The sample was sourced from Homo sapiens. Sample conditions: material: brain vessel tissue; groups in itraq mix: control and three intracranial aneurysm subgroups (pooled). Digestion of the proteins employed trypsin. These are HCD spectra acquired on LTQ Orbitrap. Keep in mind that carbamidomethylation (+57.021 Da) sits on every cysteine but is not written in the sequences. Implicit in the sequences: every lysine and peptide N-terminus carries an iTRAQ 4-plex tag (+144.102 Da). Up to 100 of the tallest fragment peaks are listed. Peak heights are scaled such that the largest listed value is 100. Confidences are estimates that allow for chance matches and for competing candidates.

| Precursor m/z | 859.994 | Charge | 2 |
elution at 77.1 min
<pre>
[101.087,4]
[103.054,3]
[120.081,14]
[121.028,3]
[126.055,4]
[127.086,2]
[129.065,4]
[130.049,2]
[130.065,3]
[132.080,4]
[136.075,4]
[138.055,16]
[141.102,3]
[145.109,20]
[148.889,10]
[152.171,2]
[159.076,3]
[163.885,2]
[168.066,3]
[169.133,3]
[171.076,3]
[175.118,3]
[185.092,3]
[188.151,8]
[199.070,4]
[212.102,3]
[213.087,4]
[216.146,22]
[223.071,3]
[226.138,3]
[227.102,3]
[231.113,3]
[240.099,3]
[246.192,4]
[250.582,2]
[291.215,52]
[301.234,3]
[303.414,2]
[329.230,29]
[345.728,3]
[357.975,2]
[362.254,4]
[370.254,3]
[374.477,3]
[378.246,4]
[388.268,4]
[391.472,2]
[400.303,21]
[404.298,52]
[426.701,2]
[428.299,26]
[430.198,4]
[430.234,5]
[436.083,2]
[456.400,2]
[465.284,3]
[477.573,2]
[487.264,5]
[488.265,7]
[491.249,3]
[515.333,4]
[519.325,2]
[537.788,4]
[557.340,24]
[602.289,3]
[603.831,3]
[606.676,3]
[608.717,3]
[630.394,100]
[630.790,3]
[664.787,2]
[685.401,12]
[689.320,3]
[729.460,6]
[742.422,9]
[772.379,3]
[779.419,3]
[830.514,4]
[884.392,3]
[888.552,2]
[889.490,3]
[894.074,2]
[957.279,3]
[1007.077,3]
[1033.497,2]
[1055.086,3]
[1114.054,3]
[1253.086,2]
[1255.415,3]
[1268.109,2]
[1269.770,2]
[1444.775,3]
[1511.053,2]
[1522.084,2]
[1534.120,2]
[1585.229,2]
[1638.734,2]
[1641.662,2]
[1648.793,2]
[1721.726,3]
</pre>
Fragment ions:
  120.081 imm. F
  145.109 tag ion
  188.151 a1
  216.146 b1
  227.102 internal-PE
  291.215 y1
  301.234 a2
  329.230 b2
  400.303 a3
  404.298 y2
  428.299 b3
  515.333 y3-H2O
  557.340 b4
  630.394 y4
  685.401 b5
  729.460 y5
  742.422 b6
  830.514 y6
  889.490 b7
Assignment: ALVEQGFTVPEIK (prob. 99%)
Chemical formula: C74[13C]6H131N17[15N]2O22
Bonds covered: 11 of 12
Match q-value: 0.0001
Protein: Apolipoprotein B-100 (APOB, P04114)
Species: Homo sapiens
Observed mass: 1717.973 Da
Order not shown by the fragments: P10-E11